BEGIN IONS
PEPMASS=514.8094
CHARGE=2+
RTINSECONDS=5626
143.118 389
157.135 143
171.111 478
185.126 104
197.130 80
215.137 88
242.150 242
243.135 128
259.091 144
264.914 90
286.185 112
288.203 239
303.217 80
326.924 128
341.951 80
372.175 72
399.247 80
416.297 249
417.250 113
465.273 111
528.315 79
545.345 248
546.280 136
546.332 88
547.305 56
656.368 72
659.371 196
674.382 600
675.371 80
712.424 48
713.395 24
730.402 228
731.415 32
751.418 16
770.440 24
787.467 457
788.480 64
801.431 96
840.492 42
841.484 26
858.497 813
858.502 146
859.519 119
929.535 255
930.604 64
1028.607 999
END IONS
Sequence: VAALEELRK, 0.99
Elemental formula: C45H81N13O14; Theoretical neutral mass: 1027.6026 Da; Mass error: +1.6 ppm; Cleavages seen: 7 of 8; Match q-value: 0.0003; Precursor neutral mass: 1027.604 Da; Order not fixed by the main ion series: R8-K9
Matched peaks: {"a2": 143.118, "AL-CO internal": 157.135, "b2": 171.111, "AL internal": 185.126, "LE-CO internal": 215.137, "b3": 242.150, "LE internal": 243.135, "EE internal": 259.091, "y2-NH3": 286.185, "y2": 303.217, "LEE internal": 372.175, "y3": 416.297, "y8 2+": 465.273, "y4-NH3": 528.315, "y4": 545.345, "y5-H2O": 656.368, "y5": 674.382, "y6-NH3": 770.440, "y6": 787.467, "y7-H2O": 840.492, "y7-NH3": 841.484, "y7": 858.502, "y8": 929.535, "parent": 1028.607}

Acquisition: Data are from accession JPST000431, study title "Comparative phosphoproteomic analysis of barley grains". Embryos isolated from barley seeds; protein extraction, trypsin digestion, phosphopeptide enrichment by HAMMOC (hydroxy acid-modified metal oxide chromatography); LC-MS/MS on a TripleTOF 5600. Proteolytic enzyme: trypsin. The experiment used TripleTOF 5600 as its mass spectrometer.